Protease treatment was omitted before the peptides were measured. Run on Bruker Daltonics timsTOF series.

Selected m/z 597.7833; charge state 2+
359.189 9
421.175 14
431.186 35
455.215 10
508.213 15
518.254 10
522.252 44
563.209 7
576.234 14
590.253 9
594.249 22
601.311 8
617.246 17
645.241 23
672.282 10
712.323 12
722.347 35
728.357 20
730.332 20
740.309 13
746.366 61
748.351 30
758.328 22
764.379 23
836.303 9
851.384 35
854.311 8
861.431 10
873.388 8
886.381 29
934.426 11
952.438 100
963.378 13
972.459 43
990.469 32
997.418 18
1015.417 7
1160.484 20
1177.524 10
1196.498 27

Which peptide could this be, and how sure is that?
{"EITEKYPEW": "secure, 99%"}

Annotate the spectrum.
ion	m/z
internal TEK	359.189
y3	431.186
b4-H2O	455.215
internal EKYP	518.254
internal TEKY	522.252
y4-H2O	576.234
y4	594.249
b5	601.311
y5	722.347
b6-H2O	746.366
b6	764.379
y6	851.384
b7	861.431
y7-H2O	934.426
y7	952.438
b8-H2O	972.459
b8	990.469

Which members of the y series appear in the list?
y3, y4, y5, y6 and y7.